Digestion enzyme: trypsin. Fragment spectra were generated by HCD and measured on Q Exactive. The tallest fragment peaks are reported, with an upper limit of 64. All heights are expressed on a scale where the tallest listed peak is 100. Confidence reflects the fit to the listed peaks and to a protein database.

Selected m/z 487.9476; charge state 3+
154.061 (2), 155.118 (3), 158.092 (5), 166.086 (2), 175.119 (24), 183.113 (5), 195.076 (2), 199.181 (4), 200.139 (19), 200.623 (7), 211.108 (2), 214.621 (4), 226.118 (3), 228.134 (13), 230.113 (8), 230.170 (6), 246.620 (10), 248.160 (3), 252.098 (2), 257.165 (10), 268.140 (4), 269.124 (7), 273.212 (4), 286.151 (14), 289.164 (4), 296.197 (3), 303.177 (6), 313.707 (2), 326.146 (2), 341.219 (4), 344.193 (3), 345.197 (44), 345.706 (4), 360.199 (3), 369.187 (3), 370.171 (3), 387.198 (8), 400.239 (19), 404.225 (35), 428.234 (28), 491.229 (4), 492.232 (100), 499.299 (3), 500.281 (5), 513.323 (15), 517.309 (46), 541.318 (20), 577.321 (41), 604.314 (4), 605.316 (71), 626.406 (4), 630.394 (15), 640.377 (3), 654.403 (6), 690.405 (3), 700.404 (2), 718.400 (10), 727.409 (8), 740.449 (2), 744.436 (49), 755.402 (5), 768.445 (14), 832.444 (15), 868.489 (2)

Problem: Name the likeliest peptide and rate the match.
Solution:
1. [+229.1629]-DM[+15.9949]LINILTQR 99%

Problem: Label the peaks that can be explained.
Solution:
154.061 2 unassigned
155.118 3 unassigned
158.092 5 y1-NH3
166.086 2 unassigned
175.119 24 y1
183.113 5 unassigned
195.076 2 unassigned
199.181 4 unassigned
200.139 19 int. IN-CO
200.623 7 unassigned
211.108 2 unassigned
214.621 4 unassigned
226.118 3 unassigned
228.134 13 int. IN
230.113 8 int. TQ
230.170 6 tag ion
246.620 10 unassigned
248.160 3 unassigned
252.098 2 unassigned
257.165 10 unassigned
268.140 4 unassigned
269.124 7 unassigned
273.212 4 unassigned
286.151 14 y2-NH3
289.164 4 unassigned
296.197 3 unassigned
303.177 6 y2
313.707 2 unassigned
326.146 2 unassigned
341.219 4 int. LIN
344.193 3 unassigned
345.197 44 b1
345.706 4 unassigned
360.199 3 unassigned
369.187 3 unassigned
370.171 3 unassigned
387.198 8 y3-NH3
400.239 19 unassigned
404.225 35 y3
428.234 28 b2-CH4SO
491.229 4 unassigned
492.232 100 b2
499.299 3 y4-H2O
500.281 5 y4-NH3
513.323 15 unassigned
517.309 46 y4
541.318 20 b3-CH4SO
577.321 41 a3
604.314 4 unassigned
605.316 71 b3
626.406 4 unassigned
630.394 15 y5
640.377 3 unassigned
654.403 6 b4-CH4SO
690.405 3 a4
700.404 2 unassigned
718.400 10 b4
727.409 8 y6-NH3
740.449 2 unassigned
744.436 49 y6
755.402 5 unassigned
768.445 14 b5-CH4SO
832.444 15 b5
868.489 2 unassigned

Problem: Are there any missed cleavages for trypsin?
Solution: None were missed.

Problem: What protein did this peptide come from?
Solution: Annexin A10 (ANXA10, Q9UJ72), residues 38 to 47.

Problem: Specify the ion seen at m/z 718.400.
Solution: The ion observed at m/z 718.400 is b4. It represents the first 4 residues (DMLI), charge 1+.